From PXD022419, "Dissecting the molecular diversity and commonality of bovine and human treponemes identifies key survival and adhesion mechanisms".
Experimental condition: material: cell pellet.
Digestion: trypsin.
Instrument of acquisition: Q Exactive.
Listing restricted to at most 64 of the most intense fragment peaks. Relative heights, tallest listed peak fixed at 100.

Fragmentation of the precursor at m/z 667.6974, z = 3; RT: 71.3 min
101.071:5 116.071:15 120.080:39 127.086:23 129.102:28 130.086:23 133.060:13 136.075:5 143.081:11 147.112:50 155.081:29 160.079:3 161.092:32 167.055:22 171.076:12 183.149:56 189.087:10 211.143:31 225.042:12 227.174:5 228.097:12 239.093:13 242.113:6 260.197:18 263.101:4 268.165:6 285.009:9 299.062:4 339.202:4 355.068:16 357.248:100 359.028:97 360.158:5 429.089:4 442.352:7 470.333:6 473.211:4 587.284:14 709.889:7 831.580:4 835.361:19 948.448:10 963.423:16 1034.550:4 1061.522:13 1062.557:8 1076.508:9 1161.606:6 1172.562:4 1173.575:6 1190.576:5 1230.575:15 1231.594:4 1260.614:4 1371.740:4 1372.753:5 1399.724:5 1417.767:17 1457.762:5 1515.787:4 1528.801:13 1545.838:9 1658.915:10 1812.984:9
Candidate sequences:
1. TSGPLQGFDRPFDILPLK, 0.90
Modified residues: none
Chemical formula: C93H145N23O26
Calculated monoisotopic mass: 2000.0731 Da
Intensity explained: 42%
Backbone bonds with an ion: 8 of 17
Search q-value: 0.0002
Source protein: 6-bladed beta-propeller (HMPREF9195_01693, A0AA87TE89)
Position in protein: 188-205
Assigned peaks: 147.112 y1 | 260.197 y2 | 357.248 y3 | 470.333 y4 | 1417.767 y12 | 1545.838 y13 | 1658.915 y14 | 1812.984 y16 | 189.087 b2 | 129.102 y1-H2O | 130.086 y1-NH3 | 1528.801 y13-NH3 | 171.076 b2-H2O | 228.097 b3-H2O | 161.092 a2 | 242.113 internal SGP | 268.165 internal GPL | 339.202 internal PLQ | 101.071 immonium Q | 120.080 immonium F